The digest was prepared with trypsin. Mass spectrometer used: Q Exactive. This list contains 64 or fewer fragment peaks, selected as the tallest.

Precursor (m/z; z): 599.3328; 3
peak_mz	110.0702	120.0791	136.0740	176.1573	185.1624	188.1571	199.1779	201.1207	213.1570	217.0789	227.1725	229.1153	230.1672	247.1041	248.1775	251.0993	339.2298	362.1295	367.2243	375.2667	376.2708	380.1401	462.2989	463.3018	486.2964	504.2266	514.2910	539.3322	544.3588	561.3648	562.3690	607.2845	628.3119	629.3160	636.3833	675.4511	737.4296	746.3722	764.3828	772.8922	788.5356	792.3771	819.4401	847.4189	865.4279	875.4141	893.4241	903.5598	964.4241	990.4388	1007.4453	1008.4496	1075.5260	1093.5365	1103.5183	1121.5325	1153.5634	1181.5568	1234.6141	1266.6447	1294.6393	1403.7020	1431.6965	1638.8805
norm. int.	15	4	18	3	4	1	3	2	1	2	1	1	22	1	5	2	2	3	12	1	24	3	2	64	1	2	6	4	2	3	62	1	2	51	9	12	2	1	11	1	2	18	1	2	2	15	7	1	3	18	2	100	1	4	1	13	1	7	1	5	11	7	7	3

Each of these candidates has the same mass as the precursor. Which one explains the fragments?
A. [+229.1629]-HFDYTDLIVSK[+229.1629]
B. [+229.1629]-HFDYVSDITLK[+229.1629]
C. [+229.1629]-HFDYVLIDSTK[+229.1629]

Which one? A, [+229.1629]-HFDYTDLIVSK[+229.1629].

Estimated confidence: high
Peaks accounted for: 110.07 is Imm-H | 120.08 is Imm-F | 136.07 is Imm-Y | 185.16 is int IV-CO | 199.18 is int LI-CO | 201.12 is int DL-CO | 213.16 is int IV | 217.08 is int TD | 227.17 is int LI | 229.12 is int DL | 230.17 is tag ion | 339.23 is a1 | 362.13 is int DYT-H2O | 367.22 is b1 | 376.27 is y1 | 380.14 is int DYT | 463.30 is y2 | 486.30 is a2 | 514.29 is b2 | 544.36 is y3-H2O | 562.37 is y3 | 629.32 is b3 | 675.45 is y4 | 764.38 is a4 | 788.54 is y5 | 792.38 is b4 | 865.43 is a5 | 875.41 is b5-H2O | 893.42 is b5 | 903.56 is y6 | 990.44 is b6-H2O | 1008.45 is b6 | 1093.54 is a7 | 1103.52 is b7-H2O | 1121.53 is b7 | 1234.61 is b8